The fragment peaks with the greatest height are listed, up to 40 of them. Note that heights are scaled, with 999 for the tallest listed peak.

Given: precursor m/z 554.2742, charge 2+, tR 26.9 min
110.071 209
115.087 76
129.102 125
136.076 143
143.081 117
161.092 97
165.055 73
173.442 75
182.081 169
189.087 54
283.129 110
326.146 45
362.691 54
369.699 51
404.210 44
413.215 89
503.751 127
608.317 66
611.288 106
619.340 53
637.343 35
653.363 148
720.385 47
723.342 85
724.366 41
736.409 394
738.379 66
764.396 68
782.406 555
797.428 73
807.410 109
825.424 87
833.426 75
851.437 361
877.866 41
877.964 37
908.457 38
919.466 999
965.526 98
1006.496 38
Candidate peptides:
#1 TSHERLTTY (0.99)
Modified residues: none
Elemental formula: C47H74N14O17
Mass error: -1.6 ppm
Cleavages seen: 8 of 8
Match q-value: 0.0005
Protein match: Mucin-16 (MUC16, Q8WXI7)
Protein's organism: Homo sapiens
Order not shown by the fragments: none
Annotated peaks: y7 at 919.466 | y6 at 782.406 | H immonium at 110.071 | y1 at 182.081 | y5 at 653.363 | Y immonium at 136.076 | y8++ at 503.751 | y2 at 283.129 | b7-H2O at 807.410 | b5 at 611.288 | a2 at 161.092 | b7++ at 413.215 | b7 at 825.424 | a7 at 797.428 | y6-H2O at 764.396 | b6++ at 362.691 | b2 at 189.087 | b3 at 326.146 | b7-H2O++ at 404.210 | b8-H2O at 908.457 | y8 at 1006.496

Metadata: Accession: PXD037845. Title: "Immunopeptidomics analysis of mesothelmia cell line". Sample source (organism): Homo sapiens. The peptides under study were measured in the absence of a protease digestion step. Measurements were performed with Orbitrap Fusion as the instrument.